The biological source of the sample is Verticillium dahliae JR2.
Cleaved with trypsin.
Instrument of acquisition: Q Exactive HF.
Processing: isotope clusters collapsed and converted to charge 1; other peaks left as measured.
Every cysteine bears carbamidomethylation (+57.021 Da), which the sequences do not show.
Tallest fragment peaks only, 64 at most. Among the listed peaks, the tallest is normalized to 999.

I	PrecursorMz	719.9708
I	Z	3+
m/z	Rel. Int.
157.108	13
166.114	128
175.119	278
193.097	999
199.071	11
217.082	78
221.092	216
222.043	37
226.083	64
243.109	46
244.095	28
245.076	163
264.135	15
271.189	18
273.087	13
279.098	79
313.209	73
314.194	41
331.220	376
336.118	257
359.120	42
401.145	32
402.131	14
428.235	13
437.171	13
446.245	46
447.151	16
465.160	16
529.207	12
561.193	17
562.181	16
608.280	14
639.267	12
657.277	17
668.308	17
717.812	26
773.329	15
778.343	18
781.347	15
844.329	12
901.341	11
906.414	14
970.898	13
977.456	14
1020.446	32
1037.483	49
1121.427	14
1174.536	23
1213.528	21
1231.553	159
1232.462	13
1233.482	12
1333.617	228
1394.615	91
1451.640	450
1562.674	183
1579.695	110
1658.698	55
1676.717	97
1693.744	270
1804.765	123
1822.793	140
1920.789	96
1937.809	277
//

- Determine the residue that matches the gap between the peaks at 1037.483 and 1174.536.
  Measured gap 137.053 versus residue mass 137.059: a match to histidine (H).

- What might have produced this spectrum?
  GYDENQGYGHNQGYEDRR (prob. 0.99)

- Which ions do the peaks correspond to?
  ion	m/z
y1-H2O	157.108
y2^2+	166.114
y1	175.119
a2	193.097
internal DE-CO	217.082
b2	221.092
internal EN-H2O	226.083
internal NQ	243.109
internal EN	244.095
internal DE	245.076
internal YD	279.098
y2-H2O	313.209
y2-NH3	314.194
y2	331.220
b3	336.118
internal DEN	359.120
y3-H2O	428.235
y3	446.245
b4-H2O	447.151
b4	465.160
b5-H2O	561.193
b5-NH3	562.181
y12-NH3^2+	717.812
y6-NH3	778.343
y13-H2O^2+	781.347
y7-NH3	906.414
y8-NH3	1020.446
y8	1037.483
b10	1121.427
y9	1174.536
y10	1231.553
y11	1394.615
y12	1451.640
y13-NH3	1562.674
y13	1579.695
y14-NH3	1676.717
y14	1693.744
y15-H2O	1804.765
y15	1822.793
y16-NH3	1920.789
y16	1937.809

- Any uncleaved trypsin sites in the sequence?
  Missed after R17; count 1.